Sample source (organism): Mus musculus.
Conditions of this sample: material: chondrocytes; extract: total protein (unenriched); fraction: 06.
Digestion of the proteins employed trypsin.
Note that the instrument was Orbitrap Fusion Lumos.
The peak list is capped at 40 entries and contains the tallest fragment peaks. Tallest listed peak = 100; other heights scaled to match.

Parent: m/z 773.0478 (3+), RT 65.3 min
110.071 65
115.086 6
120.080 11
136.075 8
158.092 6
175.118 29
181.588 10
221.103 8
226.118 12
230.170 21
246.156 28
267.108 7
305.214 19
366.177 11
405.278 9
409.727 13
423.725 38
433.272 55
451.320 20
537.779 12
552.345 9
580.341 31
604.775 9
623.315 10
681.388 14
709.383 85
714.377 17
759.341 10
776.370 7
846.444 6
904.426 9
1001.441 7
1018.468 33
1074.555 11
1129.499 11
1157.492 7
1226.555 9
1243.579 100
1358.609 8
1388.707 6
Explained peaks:
H immonium 110.071
F immonium 120.080
y1-NH3 158.092
y1 175.118
PQ internal 226.118
y2 246.156
EH internal 267.108
whole tag 305.214
HLD internal 366.177
a1 405.278
b4^2+ 423.725
b1 433.272
b6^2+ 537.779
a2 552.345
b2 580.341
y5 623.315
a3 681.388
b3 709.383
y6-NH3 759.341
y6 776.370
b4 846.444
y7 904.426
y8-NH3 1001.441
y8 1018.468
b6 1074.555
y9-NH3 1129.499
y10-NH3 1226.555
y10 1243.579
y11 1358.609
Likeliest peptide: (+304.21)-QFEHLDPQNQH(+15.99)TFEAR, 90%
Molecular formula: C95[13C]7H150N28[15N]2O32
Monoisotopic mass: 2316.1208 Da
Intensity explained: 84%
Backbone bonds with an ion: 12 of 15
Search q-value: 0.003
Species: Mus musculus
Measured neutral mass: 2316.122 Da